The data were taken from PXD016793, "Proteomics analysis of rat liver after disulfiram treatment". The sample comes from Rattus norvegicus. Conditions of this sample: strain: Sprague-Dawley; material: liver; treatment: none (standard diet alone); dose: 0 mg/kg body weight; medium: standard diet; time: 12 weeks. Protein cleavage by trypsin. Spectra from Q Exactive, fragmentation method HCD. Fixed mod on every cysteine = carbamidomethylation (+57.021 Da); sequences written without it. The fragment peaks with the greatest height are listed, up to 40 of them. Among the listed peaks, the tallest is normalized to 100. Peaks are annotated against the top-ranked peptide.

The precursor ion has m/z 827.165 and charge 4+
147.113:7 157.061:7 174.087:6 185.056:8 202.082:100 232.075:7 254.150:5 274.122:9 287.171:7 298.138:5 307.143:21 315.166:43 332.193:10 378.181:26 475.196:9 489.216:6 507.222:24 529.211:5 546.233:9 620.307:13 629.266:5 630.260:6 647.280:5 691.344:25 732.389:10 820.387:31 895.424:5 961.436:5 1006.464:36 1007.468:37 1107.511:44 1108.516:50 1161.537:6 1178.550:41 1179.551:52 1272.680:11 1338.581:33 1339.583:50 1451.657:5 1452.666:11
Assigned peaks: 147.113 y1; 732.389 y7; 1272.680 y12; 895.424 b18^2; 254.150 b3-H2O
Ranked matches:
  AISEHVEDAGVHSGDATLMLPTQTISQGAIEK - 0.50